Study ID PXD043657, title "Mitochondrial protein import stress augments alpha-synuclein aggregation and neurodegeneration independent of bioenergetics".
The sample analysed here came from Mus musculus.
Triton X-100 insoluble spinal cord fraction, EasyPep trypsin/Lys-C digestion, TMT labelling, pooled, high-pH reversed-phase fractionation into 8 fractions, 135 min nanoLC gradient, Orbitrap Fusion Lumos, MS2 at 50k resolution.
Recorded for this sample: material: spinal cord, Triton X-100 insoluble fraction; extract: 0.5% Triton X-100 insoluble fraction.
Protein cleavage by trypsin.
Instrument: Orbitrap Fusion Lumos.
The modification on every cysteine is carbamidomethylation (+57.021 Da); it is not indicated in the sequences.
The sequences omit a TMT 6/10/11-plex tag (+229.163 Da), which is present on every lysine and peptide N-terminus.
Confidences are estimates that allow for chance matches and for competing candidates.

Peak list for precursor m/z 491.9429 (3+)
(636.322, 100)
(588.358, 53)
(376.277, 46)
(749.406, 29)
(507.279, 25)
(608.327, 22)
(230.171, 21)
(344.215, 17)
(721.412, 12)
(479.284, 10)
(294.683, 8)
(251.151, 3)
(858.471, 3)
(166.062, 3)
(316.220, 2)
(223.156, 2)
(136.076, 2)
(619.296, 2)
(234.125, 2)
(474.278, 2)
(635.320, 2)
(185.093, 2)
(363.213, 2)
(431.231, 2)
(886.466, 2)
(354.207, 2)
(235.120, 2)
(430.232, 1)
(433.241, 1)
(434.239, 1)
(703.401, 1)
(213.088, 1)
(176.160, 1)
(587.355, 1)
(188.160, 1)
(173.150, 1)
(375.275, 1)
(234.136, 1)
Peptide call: NYELHPDK
Confidence: confident
Chemical formula: C61[13C]8H106N14[15N]2O19
Monoisotopic mass: 1472.8029 Da
Intensity explained: 95%
Bonds covered: 6 of 7
Neutral mass: 1472.807 Da
Ions assigned: 376.277 y1, 588.358 y3, 294.683 y3++, 363.213 y4++, 344.215 b1, 507.279 b2, 636.322 b3, 749.406 b4, 886.466 b5, 474.278 y2-NH3, 354.207 y4-H2O++, 619.296 b3-NH3, 316.220 a1, 479.284 a2, 608.327 a3, 721.412 a4, 858.471 a5, 185.093 internal PD-CO, 213.088 internal PD, 223.156 internal LH-CO, 235.120 internal HP, 251.151 internal LH, 136.076 imm. Y, 230.171 tag ion